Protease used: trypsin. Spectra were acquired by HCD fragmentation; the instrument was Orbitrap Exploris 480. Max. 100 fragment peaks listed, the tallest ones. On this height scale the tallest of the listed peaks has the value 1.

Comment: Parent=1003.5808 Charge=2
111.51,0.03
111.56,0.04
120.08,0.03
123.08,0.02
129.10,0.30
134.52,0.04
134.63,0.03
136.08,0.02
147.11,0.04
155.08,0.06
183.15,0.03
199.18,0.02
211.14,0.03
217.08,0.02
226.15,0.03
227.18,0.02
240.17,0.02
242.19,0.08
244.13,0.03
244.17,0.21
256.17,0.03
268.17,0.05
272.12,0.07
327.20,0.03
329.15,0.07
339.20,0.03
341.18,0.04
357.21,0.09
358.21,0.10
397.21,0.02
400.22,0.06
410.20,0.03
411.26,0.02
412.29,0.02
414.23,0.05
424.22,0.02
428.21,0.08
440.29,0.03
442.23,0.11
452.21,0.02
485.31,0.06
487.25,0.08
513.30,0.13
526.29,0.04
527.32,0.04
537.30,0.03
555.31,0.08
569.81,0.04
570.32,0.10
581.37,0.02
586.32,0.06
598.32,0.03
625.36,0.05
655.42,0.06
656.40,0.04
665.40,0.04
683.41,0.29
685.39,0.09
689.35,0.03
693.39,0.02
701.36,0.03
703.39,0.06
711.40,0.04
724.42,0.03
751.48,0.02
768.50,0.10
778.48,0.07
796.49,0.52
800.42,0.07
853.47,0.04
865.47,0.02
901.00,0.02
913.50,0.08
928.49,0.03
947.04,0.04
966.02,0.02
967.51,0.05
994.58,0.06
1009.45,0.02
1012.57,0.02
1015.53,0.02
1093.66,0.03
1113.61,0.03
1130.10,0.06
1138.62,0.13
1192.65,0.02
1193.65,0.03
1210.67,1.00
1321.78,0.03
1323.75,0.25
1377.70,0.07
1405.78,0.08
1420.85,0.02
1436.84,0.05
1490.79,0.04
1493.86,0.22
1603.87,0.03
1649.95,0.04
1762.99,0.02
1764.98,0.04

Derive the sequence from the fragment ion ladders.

Charge 2+ and m/z 1003.5808 put the neutral mass of the precursor at 2005.147 Da.

The y ladder begins at 19.018 (water plus a proton) and is read from the C-terminus:
y1 147.11: +128.09 = K
y2 244.17: +97.06 = P
y3 358.21: +114.04 = N
y4 487.25: +129.04 = E
y5 586.32: +99.07 = V
y6 685.39: +99.07 = V
y7 800.42: +115.03 = D
y8 913.50: +113.08 = L/I
y9 1012.57: +99.07 = V
y10 1113.61: +101.04 = T
y11 1210.67: +97.06 = P
y12 1323.75: +113.08 = L/I
y13 1436.84: +113.09 = L/I
y14 1493.86: +57.02 = G
y? 1649.95: +156.09 = a mass that would fit R, or G + V
y? 1764.98: +115.03 = D
Final y -> MH+: 241.17 = a mass that would fit K + L/I

b-ion ladder, read starting at the N-terminus, from a single proton (1.007):
b2 242.19: +241.18 = a mass that would fit K + L/I
b3 357.21: +115.02 = D
b4 414.23: +57.02 = G
b5 513.30: +99.07 = V
b6 570.32: +57.02 = G
b7 683.41: +113.09 = L/I
b8 796.49: +113.08 = L/I
b? 1093.66: +297.17 = residues not identified by this step
b? 1321.78: +228.12 = a mass that would fit D + L/I, or E + V
b? 1420.85: +99.07 = V
b? 1762.99: +342.14 = residues not identified by this step
Subtract the last b ion from the whole peptide (MH+, less water): 225.15 = a mass that would fit K + P

That gives <241.18>DGVGLLPTVLDVVENPK; these steps do not settle the rest. Mass does not tell L from I, so L stands for either.

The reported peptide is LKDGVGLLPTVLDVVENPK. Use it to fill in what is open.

- LK: calculated 241.179, observed 241.18
The peptide's calculated mass is 2005.146 Da.

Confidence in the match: 99%
Ion assignments: {"147.11": "y1", "244.17": "y2", "358.21": "y3", "487.25": "y4", "586.32": "y5", "685.39": "y6", "800.42": "y7", "913.50": "y8", "1012.57": "y9", "1113.61": "y10", "1210.67": "y11", "1323.75": "y12", "1436.84": "y13", "1493.86": "y14", "1649.95": "y16", "1764.98": "y17", "947.04": "y18^2+", "242.19": "b2", "357.21": "b3", "414.23": "b4", "513.30": "b5", "570.32": "b6", "683.41": "b7", "796.49": "b8", "1093.66": "b11", "1321.78": "b13", "1420.85": "b14", "1762.99": "b17", "129.10": "y1-H2O", "226.15": "y2-H2O", "341.18": "y3-NH3", "1192.65": "y11-H2O", "1193.65": "y11-NH3", "339.20": "b3-H2O", "397.21": "b4-NH3", "665.40": "b7-H2O", "778.48": "b8-H2O", "485.31": "a5", "655.42": "a7", "768.50": "a8", "183.15": "int LP-CO", "199.18": "int LL-CO", "211.14": "int LP", "227.18": "int LL", "244.13": "int KD", "272.12": "int DGV", "327.20": "int GVGL", "329.15": "int DGVG", "400.22": "int KDGV", "411.26": "int LPTV", "442.23": "int VVEN", "526.29": "int PTVLD", "625.36": "int PTVLDV"}